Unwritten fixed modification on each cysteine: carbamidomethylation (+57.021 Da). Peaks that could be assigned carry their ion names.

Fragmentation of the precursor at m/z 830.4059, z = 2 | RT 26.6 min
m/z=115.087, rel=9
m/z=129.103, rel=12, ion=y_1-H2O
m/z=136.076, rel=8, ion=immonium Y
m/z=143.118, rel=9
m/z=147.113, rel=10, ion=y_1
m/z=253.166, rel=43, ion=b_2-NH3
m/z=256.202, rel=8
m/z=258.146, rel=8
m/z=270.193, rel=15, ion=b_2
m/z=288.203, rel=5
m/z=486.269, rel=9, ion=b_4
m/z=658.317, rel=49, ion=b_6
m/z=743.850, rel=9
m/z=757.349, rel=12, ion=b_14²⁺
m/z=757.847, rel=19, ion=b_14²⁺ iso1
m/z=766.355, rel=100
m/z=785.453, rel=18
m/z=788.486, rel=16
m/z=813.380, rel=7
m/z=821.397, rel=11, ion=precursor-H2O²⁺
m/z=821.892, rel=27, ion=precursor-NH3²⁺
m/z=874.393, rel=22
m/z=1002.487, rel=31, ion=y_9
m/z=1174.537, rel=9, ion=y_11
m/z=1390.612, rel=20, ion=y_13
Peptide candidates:
#1 LRSEGDGVYALNSEK with a sodium ion in place of a proton (+21.982 Da) (unlocalised) [0.40]

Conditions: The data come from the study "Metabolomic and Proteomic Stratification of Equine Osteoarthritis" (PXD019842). The biological source of the sample is Equus caballus. Sample details: material: synovial fluid; extract: native (no depletion). Protein cleavage by trypsin. Run on Q Exactive.